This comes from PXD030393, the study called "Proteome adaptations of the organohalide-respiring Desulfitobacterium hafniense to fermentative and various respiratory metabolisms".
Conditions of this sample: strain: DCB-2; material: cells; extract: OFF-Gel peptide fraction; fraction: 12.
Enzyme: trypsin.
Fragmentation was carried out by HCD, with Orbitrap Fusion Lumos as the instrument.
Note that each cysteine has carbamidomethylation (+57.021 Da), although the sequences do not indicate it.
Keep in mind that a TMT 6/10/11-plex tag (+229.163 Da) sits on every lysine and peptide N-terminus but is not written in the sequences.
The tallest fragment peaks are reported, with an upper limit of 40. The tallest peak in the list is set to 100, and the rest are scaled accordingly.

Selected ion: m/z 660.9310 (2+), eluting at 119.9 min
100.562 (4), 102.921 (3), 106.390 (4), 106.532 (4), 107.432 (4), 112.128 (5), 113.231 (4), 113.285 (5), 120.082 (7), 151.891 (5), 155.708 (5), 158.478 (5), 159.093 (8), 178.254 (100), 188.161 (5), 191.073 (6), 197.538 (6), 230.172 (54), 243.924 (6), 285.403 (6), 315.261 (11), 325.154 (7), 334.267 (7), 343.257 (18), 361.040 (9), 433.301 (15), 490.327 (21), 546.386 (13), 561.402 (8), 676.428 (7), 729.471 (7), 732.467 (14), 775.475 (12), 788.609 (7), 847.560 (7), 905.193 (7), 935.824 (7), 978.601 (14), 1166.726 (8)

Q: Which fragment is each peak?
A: 433.30 y2+ | 546.39 y3+ | 732.47 y4+ | 978.60 y6+ | 343.26 b1+ | 490.33 b2+ | 775.48 b4+ | 315.26 a1+ | 561.40 a3+ | 120.08 F immonium | 159.09 W immonium | 230.17 intact tag

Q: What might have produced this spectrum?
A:
  LFVWLGK | confident, 98%

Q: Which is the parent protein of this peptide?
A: Metal dependent phosphohydrolase (Dhaf_3045, B8G007), residues 136 to 142.